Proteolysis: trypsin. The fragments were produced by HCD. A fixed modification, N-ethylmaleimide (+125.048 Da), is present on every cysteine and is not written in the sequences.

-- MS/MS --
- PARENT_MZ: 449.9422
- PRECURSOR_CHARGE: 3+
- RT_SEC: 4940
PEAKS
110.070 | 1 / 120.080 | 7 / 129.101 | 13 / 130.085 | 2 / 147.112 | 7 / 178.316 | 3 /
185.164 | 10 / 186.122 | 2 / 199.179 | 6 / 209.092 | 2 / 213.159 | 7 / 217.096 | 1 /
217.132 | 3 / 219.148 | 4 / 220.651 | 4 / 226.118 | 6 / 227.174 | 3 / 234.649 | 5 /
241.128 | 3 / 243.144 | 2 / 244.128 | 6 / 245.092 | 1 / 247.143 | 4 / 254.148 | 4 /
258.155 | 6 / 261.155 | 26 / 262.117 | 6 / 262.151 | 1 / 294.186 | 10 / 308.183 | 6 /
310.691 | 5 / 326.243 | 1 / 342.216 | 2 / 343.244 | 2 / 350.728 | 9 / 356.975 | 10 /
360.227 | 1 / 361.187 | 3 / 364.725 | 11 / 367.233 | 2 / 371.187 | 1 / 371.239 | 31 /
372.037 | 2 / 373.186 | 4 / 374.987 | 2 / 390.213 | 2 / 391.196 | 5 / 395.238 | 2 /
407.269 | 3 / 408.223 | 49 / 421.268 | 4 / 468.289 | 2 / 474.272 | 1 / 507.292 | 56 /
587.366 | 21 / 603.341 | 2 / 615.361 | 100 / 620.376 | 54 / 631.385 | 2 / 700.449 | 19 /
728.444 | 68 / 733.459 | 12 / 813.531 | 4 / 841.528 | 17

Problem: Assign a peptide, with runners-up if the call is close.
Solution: TRLPFLLVFNK
Certainty: 99%

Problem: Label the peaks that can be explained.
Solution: 147.112 (y1) | 261.155 (y2) | 408.223 (y3) | 507.292 (y4) | 254.148 (y4^2) | 620.376 (y5) | 310.691 (y5^2) | 733.459 (y6) | 367.233 (y6^2) | 258.155 (b2) | 371.239 (b3) | 186.122 (b3^2) | 468.289 (b4) | 234.649 (b4^2) | 615.361 (b5) | 308.183 (b5^2) | 728.444 (b6) | 364.725 (b6^2) | 841.528 (b7) | 421.268 (b7^2) | 129.101 (y1-H2O) | 130.085 (y1-NH3) | 243.144 (y2-H2O) | 244.128 (y2-NH3) | 390.213 (y3-H2O) | 391.196 (y3-NH3) | 241.128 (b2-NH3) | 343.244 (a3) | 587.366 (a5) | 700.449 (a6) | 813.531 (a7) | 185.164 (LV-CO internal) | 199.179 (LL-CO internal) | 213.159 (LV internal) | 219.148 (VF-CO internal) | 227.174 (LL internal) | 247.143 (VF internal) | 262.117 (FN internal) | 326.243 (LLV internal) | 360.227 (LVF internal) | 361.187 (VFN internal) | 474.272 (LVFN internal) | 120.080 (Imm-F)

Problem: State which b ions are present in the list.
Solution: b2, b3, b4, b5, b6 and b7.